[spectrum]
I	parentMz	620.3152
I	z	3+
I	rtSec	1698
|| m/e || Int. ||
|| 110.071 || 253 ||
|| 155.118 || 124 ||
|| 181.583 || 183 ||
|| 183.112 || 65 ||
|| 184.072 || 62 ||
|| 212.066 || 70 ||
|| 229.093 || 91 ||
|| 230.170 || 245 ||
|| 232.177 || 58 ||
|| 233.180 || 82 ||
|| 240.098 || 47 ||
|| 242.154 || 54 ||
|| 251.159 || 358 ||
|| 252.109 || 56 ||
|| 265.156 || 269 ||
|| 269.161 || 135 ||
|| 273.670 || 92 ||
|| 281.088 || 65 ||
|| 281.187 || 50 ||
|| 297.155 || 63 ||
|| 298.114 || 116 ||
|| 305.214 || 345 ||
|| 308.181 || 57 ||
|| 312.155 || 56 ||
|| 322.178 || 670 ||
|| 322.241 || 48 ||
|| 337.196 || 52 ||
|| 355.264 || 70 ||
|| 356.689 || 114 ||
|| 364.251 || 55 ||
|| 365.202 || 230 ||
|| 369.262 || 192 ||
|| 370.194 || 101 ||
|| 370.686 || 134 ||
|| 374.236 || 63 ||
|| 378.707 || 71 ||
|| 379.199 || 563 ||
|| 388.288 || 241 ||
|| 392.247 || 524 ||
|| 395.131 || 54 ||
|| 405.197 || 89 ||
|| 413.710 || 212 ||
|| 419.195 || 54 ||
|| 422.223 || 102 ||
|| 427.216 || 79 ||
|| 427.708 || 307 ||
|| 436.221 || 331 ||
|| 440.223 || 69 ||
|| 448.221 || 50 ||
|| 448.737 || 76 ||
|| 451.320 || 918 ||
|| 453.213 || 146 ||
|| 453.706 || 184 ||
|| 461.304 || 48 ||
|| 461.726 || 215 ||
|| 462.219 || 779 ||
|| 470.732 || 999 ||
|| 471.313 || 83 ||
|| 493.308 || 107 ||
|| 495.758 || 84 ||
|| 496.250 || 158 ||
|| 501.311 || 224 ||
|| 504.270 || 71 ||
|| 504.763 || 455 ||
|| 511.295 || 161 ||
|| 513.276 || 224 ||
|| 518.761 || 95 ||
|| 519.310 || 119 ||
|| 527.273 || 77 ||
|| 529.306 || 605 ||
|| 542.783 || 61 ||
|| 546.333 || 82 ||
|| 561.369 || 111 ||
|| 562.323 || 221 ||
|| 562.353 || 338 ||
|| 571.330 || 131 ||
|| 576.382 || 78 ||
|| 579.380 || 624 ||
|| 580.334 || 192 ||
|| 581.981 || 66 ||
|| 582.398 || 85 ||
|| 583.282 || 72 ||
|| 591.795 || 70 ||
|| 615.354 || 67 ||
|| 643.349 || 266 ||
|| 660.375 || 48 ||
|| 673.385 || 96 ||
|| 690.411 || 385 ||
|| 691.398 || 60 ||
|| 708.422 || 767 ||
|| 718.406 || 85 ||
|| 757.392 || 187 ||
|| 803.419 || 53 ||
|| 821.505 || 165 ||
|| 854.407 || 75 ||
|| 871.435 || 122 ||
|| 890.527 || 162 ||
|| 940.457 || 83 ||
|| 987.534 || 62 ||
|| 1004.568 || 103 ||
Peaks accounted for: y1 451.320 | y2 579.380 | y3 708.422 | y4 821.505 | b1 392.247 | b2 529.306 | b2++ 265.156 | b3 643.349 | b3++ 322.178 | b4 757.392 | b4++ 379.199 | b5 871.435 | b5++ 436.221 | y2-H2O 561.369 | y2-NH3 562.353 | y3-H2O 690.411 | y3-NH3 691.398 | y5-H3PO4 890.527 | y6-H3PO4 1004.568 | b2-H2O 511.295 | b4-H2O++ 370.194 | b4-NH3++ 370.686 | b5-NH3 854.407 | b5-H2O++ 427.216 | b5-NH3++ 427.708 | b6-H3PO4 940.457 | b6-H3PO4++ 470.732 | b7-H3PO4++ 527.273 | b8-H3PO4++ 591.795 | a1 364.251 | a2 501.311 | a3 615.354 | internal-NN 229.093 | internal-HN 252.109 | internal-S(ph)I 281.088 | internal-NS(ph)I 395.131 | imm. H 110.071 | intact tag 305.214
Rank 1: (tmtpro)-SHNNNS(ph)IEQK(tmtpro) (99%)
Chemical formula: C62[13C]14H126N19[15N]4O28P
Mass error: +0.3 ppm
Intensity explained: 57%
Bond coverage: 9 of 9
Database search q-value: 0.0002
Protein: VPS13 domain-containing protein, putative (PF3D7_1346400, C0H5H6)
Protein positions: 1418-1427
Taxon: Plasmodium falciparum
Observed mass: 1857.924 Da
Order not shown by the fragments: none

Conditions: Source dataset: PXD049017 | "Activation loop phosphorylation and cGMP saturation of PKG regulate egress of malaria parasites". This one is from Plasmodium falciparum 3D7. Recorded for this sample: strain: 3D7; material: schizonts; treatment: compound 2 for 2 h then washout for 15 min; extract: phosphopeptides (SMOAC TiO2 and Fe-NTA), high pH reversed-phase fraction; tmt mix: PKG-GFP control, pkg T695A and pkg T695E lines (rapamycin treated), 3 biological x 2 technical replicates; fraction: 4. Proteins were proteolysed with trypsin. These are HCD spectra acquired on Orbitrap Eclipse.